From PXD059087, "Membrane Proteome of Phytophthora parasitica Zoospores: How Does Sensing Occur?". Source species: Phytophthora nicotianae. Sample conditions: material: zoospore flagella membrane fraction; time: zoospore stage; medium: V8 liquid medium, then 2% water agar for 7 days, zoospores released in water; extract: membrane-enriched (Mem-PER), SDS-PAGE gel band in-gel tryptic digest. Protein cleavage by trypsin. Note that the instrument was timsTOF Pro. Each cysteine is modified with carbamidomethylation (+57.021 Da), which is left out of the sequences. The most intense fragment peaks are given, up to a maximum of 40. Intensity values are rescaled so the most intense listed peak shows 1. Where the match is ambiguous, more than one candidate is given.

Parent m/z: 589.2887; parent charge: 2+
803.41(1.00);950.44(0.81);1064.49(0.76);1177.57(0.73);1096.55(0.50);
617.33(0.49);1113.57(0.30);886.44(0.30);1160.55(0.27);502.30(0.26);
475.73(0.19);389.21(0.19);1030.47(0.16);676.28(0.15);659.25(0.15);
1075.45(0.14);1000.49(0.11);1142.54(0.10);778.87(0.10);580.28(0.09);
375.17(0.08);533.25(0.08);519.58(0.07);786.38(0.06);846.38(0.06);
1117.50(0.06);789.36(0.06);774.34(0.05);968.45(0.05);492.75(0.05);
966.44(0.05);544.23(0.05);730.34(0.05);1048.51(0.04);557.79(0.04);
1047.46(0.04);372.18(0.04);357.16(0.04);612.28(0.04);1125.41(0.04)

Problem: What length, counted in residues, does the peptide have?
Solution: Length: 10 residues.

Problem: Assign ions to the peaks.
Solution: 357.16 -> b3-H2O+; 375.17 -> b3+; 389.21 -> y4+; 475.73 -> y8++; 502.30 -> y5+; 544.23 -> b4-NH3+; 580.28 -> precursor-H2O++; 612.28 -> b5-CH4SO+; 617.33 -> y6+; 659.25 -> b5-NH3+; 676.28 -> b5+; 786.38 -> y7-NH3+; 789.36 -> b6+; 803.41 -> y7+; 846.38 -> b7+; 886.44 -> y8-CH4SO+; 950.44 -> y8+; 1000.49 -> y9-CH4SO+; 1047.46 -> y9-NH3+; 1064.49 -> y9+; 1177.57 -> precursor+

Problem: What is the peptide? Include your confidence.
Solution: LNM(ox)WDIGGQK (confidence 0.99)